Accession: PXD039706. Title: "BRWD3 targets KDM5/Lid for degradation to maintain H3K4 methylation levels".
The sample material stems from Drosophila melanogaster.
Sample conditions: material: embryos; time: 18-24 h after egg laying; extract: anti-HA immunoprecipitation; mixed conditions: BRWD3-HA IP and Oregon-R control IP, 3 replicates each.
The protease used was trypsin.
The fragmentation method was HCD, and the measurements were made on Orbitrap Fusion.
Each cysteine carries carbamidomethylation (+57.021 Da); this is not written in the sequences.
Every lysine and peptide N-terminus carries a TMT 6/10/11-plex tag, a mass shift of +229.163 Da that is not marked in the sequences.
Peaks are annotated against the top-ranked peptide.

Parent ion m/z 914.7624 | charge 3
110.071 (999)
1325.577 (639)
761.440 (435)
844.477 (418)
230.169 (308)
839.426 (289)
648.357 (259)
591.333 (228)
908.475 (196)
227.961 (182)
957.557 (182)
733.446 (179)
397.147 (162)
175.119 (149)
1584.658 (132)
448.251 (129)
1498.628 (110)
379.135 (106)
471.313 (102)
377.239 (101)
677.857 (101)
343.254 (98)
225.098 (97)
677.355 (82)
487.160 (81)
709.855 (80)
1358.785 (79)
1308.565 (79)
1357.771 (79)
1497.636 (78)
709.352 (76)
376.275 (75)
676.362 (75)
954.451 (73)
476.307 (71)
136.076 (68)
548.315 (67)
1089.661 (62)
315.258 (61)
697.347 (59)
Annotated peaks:
- imm. H, 110.071
- y11, 1325.577
- b5, 761.440
- b6-CH4SO, 844.477
- cleaved tag, 230.169
- y7, 839.426
- b4, 648.357
- b3, 591.333
- b6, 908.475
- b7-CH4SO, 957.557
- a5, 733.446
- internal HSGD, 397.147
- y1, 175.119
- y14, 1584.658
- y4, 448.251
- y13 M+1, 1498.628
- b1, 377.239
- internal HS, 225.098
- internal DPCN, 487.160
- b11++ M+1, 709.855
- y13, 1497.636
- b11++, 709.352
- y6, 676.362
- y8, 954.451
- b2, 476.307
- imm. Y, 136.076
Assignment: FVDGLM[Oxidation]IHSGDPCNDYVETATR, probability 0.99
Formula: C114[13C]4H181N30[15N]O40S2; Share of listed intensity explained: 82%; Cleavages seen: 14 of 21; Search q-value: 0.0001; Precursor neutral mass: 2741.265 Da; Order not shown by the fragments: I7-H8, G10-D11, P12-N14, V17-E18, T19-T21